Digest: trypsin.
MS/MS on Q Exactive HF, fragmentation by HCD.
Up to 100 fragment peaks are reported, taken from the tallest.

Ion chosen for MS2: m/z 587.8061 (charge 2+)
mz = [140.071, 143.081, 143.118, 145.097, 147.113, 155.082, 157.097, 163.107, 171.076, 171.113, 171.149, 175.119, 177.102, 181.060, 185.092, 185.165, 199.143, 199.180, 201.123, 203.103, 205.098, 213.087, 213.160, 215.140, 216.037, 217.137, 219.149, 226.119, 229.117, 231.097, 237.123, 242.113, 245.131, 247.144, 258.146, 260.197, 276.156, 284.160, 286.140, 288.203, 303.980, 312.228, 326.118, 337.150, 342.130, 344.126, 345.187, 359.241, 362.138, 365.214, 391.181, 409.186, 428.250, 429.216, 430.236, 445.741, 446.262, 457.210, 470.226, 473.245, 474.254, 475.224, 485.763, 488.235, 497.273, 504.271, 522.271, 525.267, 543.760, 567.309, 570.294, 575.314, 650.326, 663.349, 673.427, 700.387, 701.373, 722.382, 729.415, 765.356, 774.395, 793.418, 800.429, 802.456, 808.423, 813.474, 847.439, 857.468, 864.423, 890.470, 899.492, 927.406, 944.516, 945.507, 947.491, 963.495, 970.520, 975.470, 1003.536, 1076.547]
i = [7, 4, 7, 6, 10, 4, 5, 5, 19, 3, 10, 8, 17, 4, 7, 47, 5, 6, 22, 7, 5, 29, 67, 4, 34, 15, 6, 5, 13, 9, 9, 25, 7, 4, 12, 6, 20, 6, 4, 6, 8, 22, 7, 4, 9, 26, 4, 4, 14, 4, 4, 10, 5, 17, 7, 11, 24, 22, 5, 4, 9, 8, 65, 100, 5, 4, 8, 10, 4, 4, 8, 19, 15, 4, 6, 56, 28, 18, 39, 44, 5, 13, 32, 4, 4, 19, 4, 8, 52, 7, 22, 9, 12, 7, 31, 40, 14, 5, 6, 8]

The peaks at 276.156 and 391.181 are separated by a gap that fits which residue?
The spacing of 115.025 matches aspartate (D), whose residue mass is 115.027.

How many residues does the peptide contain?
It has 10 residues.

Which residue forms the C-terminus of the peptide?
It is lysine (K).

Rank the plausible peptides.
ETMIIVPDEK (prob. 0.99)

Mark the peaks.
- 488.235: y4
- 700.387: y6
- 213.087: b2-H2O
- 344.126: b3-H2O
- 457.210: b4-H2O
- 276.156: y2
- 813.474: y7
- 362.138: b3
- 944.516: y8
- 258.146: y2-H2O
- 147.113: y1
- 231.097: b2
- 342.130: PDE internal
- 475.224: b4
- 570.294: b5-H2O
- 203.103: a2
- 470.226: y4-H2O
- 391.181: y3
Likely co-fragmented peptide: VLVVDQLSM[+15.9949]R, 2+, precursor 588.33. Ions: y1 175.119, b2 213.160, b3 312.228, y3 409.186, y4 522.271, y5 650.326, y6 765.356, y7 864.423, y8 963.495